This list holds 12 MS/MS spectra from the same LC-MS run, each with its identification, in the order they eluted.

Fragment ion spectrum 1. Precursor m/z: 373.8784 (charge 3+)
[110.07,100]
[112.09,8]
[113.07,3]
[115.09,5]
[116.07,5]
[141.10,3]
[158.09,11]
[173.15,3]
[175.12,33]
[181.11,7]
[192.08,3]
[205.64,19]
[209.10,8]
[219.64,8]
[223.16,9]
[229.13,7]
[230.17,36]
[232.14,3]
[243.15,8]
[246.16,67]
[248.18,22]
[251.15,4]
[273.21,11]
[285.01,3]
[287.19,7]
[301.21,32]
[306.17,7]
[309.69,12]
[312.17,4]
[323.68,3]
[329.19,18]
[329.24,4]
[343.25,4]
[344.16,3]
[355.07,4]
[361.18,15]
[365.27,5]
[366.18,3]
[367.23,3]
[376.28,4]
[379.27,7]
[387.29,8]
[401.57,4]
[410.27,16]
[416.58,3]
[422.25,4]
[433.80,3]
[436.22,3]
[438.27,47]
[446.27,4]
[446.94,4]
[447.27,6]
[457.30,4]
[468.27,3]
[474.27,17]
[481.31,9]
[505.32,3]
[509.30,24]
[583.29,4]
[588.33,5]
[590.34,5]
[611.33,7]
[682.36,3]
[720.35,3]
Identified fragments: y_1+ 175.12, y_2+ 246.16, y_3+ 361.18, y_4+ 474.27, y_5+ 611.33, y_5++ 306.17, y_6+ 682.36, b_1+ 301.21, b_2+ 438.27, b_2++ 219.64, b_3+ 509.30, b_4++ 323.68, y_1-NH3+ 158.09, y_2-NH3+ 229.13, y_3-NH3+ 344.16, a_1+ 273.21, a_2+ 410.27, a_3+ 481.31, internal HA-CO 181.11, internal HA 209.10, internal HI-CO 223.16, internal HI 251.15, internal HID 366.18, immonium H 110.07, immonium R-NH3 112.09, intact tag 230.17
First choice: [TMT6plex]-AHAHIDAR (confident, 99%)

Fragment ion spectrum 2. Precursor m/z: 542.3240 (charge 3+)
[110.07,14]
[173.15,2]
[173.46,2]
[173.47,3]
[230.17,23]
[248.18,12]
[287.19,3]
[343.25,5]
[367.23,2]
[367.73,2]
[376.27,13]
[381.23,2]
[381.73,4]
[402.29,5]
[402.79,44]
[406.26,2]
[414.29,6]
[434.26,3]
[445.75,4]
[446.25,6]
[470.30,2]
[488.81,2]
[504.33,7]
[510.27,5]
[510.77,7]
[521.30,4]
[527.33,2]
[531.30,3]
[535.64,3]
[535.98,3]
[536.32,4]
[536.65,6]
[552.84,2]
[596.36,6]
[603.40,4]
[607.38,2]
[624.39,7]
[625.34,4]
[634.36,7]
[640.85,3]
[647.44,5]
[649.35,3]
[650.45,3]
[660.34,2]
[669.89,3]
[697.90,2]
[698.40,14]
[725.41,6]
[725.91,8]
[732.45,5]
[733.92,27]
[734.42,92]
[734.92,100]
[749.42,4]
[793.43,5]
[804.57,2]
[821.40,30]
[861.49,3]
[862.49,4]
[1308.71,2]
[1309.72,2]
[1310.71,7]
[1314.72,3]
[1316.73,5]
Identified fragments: y_1+ 376.27, y_3+ 804.57, y_3++ 402.79, y_5++ 488.81, y_6++ 552.84, y_7++ 596.36, y_8++ 669.89, b_1+ 287.19, b_2+ 434.26, b_3+ 521.30, b_4+ 649.35, b_6+ 821.40, b_8++ 625.34, a_2+ 406.26, precursor-H2O+++ 536.32, precursor-NH3+++ 536.65, intact tag 230.17
First choice: [TMT6plex]-GFSQGDAK[TMT6plex]K[TMT6plex] (confident, 99%)
Probably co-isolated: [TMT6plex]-LPPSHEEVQK[TMT6plex] [z=3] - y_2+ 504.33, y_3+ 603.40, b_4+ 624.39, y_4+ 732.45, y_5+ 861.49

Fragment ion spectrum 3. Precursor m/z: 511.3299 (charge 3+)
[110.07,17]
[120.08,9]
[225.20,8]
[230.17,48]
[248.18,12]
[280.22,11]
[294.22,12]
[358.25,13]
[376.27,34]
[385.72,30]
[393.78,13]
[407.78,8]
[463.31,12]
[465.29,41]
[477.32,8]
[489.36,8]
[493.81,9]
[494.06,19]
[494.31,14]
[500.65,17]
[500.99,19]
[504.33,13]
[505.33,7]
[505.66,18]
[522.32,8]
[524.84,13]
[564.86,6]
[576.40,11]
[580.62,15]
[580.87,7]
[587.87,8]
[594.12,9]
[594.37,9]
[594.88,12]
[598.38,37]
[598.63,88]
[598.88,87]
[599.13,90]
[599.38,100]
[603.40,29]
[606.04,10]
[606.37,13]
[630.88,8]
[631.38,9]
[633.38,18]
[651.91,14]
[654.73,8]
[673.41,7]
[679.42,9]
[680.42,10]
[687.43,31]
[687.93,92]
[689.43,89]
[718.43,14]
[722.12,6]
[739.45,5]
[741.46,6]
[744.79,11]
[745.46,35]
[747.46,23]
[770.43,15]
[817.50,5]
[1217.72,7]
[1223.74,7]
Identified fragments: y_1+ 376.27, y_2+ 489.36, y_3+ 603.40, y_4+ 718.43, y_5+ 817.50, b_1++ 294.22, b_2++ 358.25, b_3++ 407.78, b_4++ 465.29, b_5++ 522.32, precursor-H2O+++ 505.33, precursor-NH3+++ 505.66, intact tag 230.17
First choice: [TMT6plex]-K[TMT6plex]QVDNLK[TMT6plex] (probable, 90%)

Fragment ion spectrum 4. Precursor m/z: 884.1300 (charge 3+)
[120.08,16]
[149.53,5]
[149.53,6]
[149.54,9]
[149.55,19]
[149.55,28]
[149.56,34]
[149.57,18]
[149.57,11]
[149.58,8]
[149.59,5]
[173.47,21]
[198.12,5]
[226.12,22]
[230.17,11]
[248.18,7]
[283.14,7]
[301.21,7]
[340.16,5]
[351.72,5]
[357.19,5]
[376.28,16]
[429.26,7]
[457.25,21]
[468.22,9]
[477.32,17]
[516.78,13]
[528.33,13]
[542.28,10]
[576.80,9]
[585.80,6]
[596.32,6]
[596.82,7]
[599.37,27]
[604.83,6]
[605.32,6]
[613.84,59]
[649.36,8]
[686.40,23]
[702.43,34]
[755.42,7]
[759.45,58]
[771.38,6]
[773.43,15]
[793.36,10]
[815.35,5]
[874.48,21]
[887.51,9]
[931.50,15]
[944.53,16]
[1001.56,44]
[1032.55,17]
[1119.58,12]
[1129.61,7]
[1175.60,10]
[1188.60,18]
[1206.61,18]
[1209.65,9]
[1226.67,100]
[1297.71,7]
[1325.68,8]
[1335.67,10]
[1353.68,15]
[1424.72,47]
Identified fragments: y_1+ 376.28, y_2+ 477.32, y_4+ 702.43, y_4++ 351.72, y_5+ 759.45, y_6+ 887.51, y_7+ 944.53, y_8+ 1001.56, y_9+ 1129.61, y_10+ 1226.67, y_10++ 613.84, y_11+ 1297.71, y_11++ 649.36, y_22++ 1175.60, b_1+ 301.21, b_2+ 429.26, b_3+ 528.33, b_4+ 599.37, b_5+ 686.40, b_6+ 773.43, b_7+ 874.48, b_8+ 931.50, b_9+ 1032.55, b_10+ 1119.58, b_11+ 1206.61, b_12+ 1353.68, b_13+ 1424.72, y_10-NH3+ 1209.65, y_10-H2O++ 604.83, y_10-NH3++ 605.32, b_6-H2O+ 755.42, b_11-H2O+ 1188.60, b_12-H2O+ 1335.67, precursor++ 1325.68, internal PQ-CO 198.12, internal PQ 226.12, internal PQG 283.14, internal PQGG 340.16, internal PQGGQ 468.22, immonium F 120.08, intact tag 230.17
First choice: [TMT6plex]-AQVASSTGTSSFAPQGGQGPQTK[TMT6plex] (confident, 99%)

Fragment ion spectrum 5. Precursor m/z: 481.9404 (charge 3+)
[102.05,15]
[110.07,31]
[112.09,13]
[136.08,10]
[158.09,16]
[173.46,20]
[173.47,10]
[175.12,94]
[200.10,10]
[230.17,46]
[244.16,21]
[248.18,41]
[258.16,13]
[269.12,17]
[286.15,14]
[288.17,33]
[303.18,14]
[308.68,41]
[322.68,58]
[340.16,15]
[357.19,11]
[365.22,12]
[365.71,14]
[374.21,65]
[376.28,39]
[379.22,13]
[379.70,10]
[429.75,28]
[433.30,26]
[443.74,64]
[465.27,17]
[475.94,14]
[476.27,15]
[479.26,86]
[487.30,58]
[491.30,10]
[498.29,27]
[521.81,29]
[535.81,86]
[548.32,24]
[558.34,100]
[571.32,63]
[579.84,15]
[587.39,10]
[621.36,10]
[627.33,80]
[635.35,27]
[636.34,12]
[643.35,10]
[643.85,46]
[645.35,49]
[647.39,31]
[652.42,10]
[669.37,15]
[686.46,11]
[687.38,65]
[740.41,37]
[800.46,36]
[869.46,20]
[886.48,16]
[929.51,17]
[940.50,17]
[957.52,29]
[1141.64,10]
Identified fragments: y_1+ 175.12, y_2+ 303.18, y_3+ 374.21, y_4+ 487.30, y_5+ 558.34, y_6+ 687.38, y_7+ 800.46, y_8+ 929.51, b_2++ 258.16, b_3++ 322.68, b_4++ 379.22, b_5+ 886.48, b_5++ 443.74, b_6+ 957.52, b_6++ 479.26, b_7++ 535.81, b_8+ 1141.64, b_8++ 571.32, b_9++ 635.35, y_1-NH3+ 158.09, y_2-NH3+ 286.15, y_3-NH3+ 357.19, y_6-H2O+ 669.37, b_2-NH3+ 498.29, b_3-NH3+ 627.33, b_4-NH3+ 740.41, b_5-NH3+ 869.46, b_6-NH3+ 940.50, precursor-H2O+++ 475.94, precursor-NH3+++ 476.27, internal AQ 200.10, immonium E 102.05, immonium R-NH3 112.09, intact tag 230.17
First choice: [TMT6plex]-REELEALAQR (confident, 99%)

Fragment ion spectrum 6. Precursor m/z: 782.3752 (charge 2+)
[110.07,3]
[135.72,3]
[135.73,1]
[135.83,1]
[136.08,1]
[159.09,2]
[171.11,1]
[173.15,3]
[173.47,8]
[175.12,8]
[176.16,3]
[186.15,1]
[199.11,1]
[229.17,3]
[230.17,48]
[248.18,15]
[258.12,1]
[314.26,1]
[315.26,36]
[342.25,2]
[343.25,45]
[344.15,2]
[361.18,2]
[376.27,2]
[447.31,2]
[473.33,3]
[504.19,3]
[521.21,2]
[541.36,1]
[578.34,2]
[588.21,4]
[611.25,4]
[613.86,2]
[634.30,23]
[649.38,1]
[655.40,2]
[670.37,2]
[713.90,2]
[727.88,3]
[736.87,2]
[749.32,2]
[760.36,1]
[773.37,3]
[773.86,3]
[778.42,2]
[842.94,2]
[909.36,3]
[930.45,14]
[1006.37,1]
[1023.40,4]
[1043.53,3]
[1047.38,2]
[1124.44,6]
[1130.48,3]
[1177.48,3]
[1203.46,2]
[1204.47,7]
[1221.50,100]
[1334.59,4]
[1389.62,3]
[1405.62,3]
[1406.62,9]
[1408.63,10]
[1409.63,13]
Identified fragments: y_1+ 175.12, y_3+ 361.18, y_4+ 521.21, y_5+ 634.30, y_6+ 749.32, y_7+ 909.36, y_8+ 1023.40, y_9+ 1124.44, y_10+ 1221.50, y_10++ 611.25, b_1+ 343.25, b_3+ 541.36, b_4+ 655.40, b_6+ 930.45, b_7+ 1043.53, b_10+ 1389.62, y_3-NH3+ 344.15, y_4-NH3+ 504.19, y_8-NH3+ 1006.37, y_10-NH3+ 1204.47, a_1+ 315.26, precursor-H2O++ 773.37, precursor-NH3++ 773.86, internal PT-CO 171.11, internal PT 199.11, internal PTNC[Carbamidomethyl]D 588.21, intact tag 230.17
First choice: [TMT6plex]-IPTNC[Carbamidomethyl]DLC[Carbamidomethyl]GER (confident, 99%)

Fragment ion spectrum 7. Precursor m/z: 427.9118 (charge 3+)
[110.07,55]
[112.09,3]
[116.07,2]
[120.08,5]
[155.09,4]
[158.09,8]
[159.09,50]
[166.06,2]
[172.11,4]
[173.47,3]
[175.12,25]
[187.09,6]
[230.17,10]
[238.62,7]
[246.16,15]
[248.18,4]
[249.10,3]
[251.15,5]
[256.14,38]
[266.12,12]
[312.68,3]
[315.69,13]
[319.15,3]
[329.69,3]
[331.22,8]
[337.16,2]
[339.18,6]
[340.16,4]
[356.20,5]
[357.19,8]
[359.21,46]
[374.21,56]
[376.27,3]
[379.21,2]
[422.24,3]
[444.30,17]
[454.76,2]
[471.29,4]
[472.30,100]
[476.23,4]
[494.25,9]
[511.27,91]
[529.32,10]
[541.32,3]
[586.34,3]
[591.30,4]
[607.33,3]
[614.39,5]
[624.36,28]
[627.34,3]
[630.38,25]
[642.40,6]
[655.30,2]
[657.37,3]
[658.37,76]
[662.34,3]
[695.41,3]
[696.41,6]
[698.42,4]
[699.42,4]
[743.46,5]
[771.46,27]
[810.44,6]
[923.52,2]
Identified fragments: y_1+ 175.12, y_2+ 246.16, y_3+ 374.21, y_4+ 511.27, y_4++ 256.14, y_5+ 624.36, y_5++ 312.68, y_6+ 810.44, y_7+ 923.52, b_1+ 359.21, b_2+ 472.30, b_3+ 658.37, b_4+ 771.46, b_5++ 454.76, y_1-NH3+ 158.09, y_3-H2O+ 356.20, y_3-NH3+ 357.19, y_4-NH3+ 494.25, y_5-NH3+ 607.33, a_1+ 331.22, a_2+ 444.30, a_3+ 630.38, a_4+ 743.46, precursor-NH3+++ 422.24, internal LH 251.15, internal HQ 266.12, internal HQA 337.16, internal LHQ 379.21, immonium H 110.07, immonium R-NH3 112.09, immonium W 159.09, intact tag 230.17
First choice: [TMT6plex]-ELWLHQAR (confident, 99%)

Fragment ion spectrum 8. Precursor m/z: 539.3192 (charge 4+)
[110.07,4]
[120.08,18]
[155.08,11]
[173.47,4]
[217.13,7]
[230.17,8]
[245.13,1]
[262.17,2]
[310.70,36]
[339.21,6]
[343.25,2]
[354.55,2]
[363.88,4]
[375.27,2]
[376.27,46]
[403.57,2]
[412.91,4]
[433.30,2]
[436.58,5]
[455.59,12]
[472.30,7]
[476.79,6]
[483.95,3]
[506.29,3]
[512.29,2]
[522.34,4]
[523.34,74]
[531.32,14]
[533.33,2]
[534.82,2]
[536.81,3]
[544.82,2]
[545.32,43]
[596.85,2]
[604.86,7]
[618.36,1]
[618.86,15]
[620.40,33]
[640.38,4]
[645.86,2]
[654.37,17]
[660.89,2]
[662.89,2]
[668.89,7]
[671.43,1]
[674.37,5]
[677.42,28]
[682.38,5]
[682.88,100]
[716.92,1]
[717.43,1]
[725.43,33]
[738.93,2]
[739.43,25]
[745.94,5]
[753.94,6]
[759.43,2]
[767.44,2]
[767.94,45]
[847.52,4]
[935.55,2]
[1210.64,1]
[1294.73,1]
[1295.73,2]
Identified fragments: y_1+ 376.27, y_2+ 523.34, y_2++ 262.17, y_3+ 620.40, y_3++ 310.70, y_4+ 677.42, y_4++ 339.21, y_6+ 847.52, b_1+ 343.25, b_2+ 472.30, b_6++ 476.79, b_7++ 545.32, b_7+++ 363.88, b_8++ 618.86, b_8+++ 412.91, b_9++ 654.37, b_9+++ 436.58, b_10++ 682.88, b_10+++ 455.59, b_11++ 739.43, b_12++ 767.94, b_12+++ 512.29, b_6-NH3+ 935.55, b_7-NH3++ 536.81, b_9-NH3++ 645.86, b_10-NH3++ 674.37, b_12-NH3++ 759.43, precursor-H2O++++ 534.82, internal GP 155.08, internal PF-CO 217.13, internal PF 245.13, immonium H 110.07, immonium F 120.08, intact tag 230.17
First choice: [TMT6plex]-LEVRPQHFAGLGPFK[TMT6plex] (confident, 99%)

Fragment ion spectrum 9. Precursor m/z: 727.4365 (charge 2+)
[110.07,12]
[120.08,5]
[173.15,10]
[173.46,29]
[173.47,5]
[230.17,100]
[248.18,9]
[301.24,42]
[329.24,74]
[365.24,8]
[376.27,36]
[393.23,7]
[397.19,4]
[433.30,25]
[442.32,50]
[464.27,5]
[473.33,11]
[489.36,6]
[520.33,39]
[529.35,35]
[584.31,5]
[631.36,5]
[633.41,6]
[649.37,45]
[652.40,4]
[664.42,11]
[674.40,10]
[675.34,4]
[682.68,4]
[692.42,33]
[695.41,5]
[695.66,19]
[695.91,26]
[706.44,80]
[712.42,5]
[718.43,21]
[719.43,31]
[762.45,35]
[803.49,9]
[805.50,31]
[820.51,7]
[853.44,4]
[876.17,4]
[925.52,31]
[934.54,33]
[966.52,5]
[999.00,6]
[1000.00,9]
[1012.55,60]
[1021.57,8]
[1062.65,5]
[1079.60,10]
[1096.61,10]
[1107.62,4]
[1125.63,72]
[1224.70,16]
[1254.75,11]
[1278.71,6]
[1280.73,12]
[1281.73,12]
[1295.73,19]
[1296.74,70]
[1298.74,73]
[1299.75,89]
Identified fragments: y_1+ 376.27, y_2+ 433.30, y_3+ 520.33, y_4+ 649.37, y_5+ 762.45, y_6+ 925.52, y_7+ 1012.55, y_8+ 1125.63, b_1+ 329.24, b_2+ 442.32, b_3+ 529.35, b_4+ 692.42, b_5+ 805.50, b_6+ 934.54, b_7+ 1021.57, y_4-H2O+ 631.36, y_8-H2O+ 1107.62, b_4-H2O+ 674.40, a_1+ 301.24, a_4+ 664.42, precursor-H2O++ 718.43, intact tag 230.17
First choice: [TMT6plex]-VLSYIESGK[TMT6plex] (confident, 99%)

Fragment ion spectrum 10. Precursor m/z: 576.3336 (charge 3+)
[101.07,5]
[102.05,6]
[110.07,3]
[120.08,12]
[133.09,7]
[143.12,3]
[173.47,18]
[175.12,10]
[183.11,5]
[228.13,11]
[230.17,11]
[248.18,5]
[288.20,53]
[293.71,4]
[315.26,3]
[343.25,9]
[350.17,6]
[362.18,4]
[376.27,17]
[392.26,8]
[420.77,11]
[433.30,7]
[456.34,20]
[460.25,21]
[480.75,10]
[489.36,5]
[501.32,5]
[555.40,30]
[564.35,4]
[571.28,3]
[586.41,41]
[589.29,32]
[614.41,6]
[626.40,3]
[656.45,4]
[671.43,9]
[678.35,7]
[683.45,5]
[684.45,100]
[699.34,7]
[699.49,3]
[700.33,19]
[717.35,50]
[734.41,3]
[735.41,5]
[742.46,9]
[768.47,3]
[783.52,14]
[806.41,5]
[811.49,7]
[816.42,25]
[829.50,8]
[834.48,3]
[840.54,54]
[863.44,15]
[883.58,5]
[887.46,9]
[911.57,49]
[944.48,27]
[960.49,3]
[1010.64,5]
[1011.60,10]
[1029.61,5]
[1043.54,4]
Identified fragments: y_1+ 175.12, y_2+ 288.20, y_4+ 460.25, y_5+ 589.29, y_6+ 717.35, y_7+ 816.42, y_8+ 887.46, y_9+ 944.48, y_10+ 1043.54, b_1+ 343.25, b_2+ 456.34, b_3+ 555.40, b_4+ 684.45, b_5+ 783.52, b_6+ 840.54, b_7+ 911.57, b_8+ 1010.64, y_5-H2O+ 571.28, y_6-H2O+ 699.34, y_6-NH3+ 700.33, y_6-H2O++ 350.17, a_1+ 315.26, a_4+ 656.45, a_7+ 883.58, internal VQ 228.13, immonium Q 101.07, immonium E 102.05, intact tag 230.17
First choice: [TMT6plex]-ILVEVGAVQEGDLR (confident, 99%)

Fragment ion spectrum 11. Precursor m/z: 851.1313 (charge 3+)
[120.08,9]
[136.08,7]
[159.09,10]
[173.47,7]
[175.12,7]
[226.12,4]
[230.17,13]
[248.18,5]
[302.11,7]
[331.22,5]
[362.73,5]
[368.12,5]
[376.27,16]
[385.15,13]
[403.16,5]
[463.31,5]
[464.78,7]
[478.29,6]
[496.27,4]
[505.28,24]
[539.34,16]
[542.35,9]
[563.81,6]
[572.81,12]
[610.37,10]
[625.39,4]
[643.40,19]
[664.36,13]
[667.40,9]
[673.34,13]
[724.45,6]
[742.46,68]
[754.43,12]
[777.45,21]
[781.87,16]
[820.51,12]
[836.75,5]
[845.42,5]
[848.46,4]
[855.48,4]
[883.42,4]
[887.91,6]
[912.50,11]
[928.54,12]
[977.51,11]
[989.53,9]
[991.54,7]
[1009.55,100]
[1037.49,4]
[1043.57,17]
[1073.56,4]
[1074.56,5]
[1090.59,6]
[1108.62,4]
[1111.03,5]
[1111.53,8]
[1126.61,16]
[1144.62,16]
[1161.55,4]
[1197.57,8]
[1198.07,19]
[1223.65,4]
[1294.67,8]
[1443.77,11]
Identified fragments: y_1+ 376.27, y_2+ 539.34, y_3+ 667.40, y_4+ 754.43, y_5+ 855.48, y_6+ 912.50, y_7+ 1009.55, y_7++ 505.28, y_8+ 1108.62, y_9+ 1223.65, y_10+ 1294.67, b_3+ 542.35, b_4+ 643.40, b_5+ 742.46, b_6+ 928.54, b_7+ 1043.57, b_8+ 1144.62, b_11+ 1443.77, y_7-H2O+ 991.54, y_7-H2O++ 496.27, b_4-H2O+ 625.39, b_5-H2O+ 724.45, b_8-H2O+ 1126.61, internal WD 302.11, internal WDT-H2O 385.15, internal WDT 403.16, immonium Y 136.08, immonium W 159.09, intact tag 230.17
First choice: [TMT6plex]-ALQTVWDTIADVPGTSQYK[TMT6plex] (confident, 99%)

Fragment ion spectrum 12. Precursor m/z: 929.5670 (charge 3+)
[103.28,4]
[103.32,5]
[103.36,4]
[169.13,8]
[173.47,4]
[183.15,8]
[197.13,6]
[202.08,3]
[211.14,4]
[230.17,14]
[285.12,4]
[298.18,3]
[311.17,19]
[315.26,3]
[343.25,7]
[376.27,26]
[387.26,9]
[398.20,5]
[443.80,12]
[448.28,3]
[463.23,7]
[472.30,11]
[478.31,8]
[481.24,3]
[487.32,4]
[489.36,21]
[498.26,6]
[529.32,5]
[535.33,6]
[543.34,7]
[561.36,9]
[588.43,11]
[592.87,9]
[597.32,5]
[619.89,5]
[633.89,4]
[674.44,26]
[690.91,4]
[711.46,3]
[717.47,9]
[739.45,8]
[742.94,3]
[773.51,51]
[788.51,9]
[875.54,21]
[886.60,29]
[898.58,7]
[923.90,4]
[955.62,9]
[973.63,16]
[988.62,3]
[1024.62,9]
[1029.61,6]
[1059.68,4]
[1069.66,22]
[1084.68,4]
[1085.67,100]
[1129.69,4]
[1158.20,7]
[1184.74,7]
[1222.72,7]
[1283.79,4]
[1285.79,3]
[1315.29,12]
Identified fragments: y_1+ 376.27, y_2+ 489.36, y_7+ 1029.61, y_16++ 1024.62, y_18++ 1129.69, y_19++ 1158.20, y_20++ 1222.72, b_1+ 343.25, b_2+ 472.30, b_3+ 529.32, b_5+ 739.45, y_9-H2O++ 633.89, a_1+ 315.26, a_5+ 711.46, precursor-NH3+++ 923.90, intact tag 230.17
First choice: [TMT6plex]-LEGPLPAILQQIVRPNEVTLK[TMT6plex] (probable, 90%)

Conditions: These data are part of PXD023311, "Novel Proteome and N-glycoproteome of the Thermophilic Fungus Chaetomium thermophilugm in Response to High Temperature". The sample was sourced from Thermochaetoides thermophila. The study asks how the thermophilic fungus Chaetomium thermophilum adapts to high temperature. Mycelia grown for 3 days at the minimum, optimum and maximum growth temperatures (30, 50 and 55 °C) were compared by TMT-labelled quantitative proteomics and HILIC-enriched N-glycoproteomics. Experimental condition: strain: CGMCC 3.17990; material: mycelium; medium: CCM medium; time: 3 days growth; temperature: 30, 50 and 55 °C mixed in one TMT set; fraction: 13. For digestion, trypsin was used. Instrument used: Q Exactive Plus. Fragmentation used: HCD.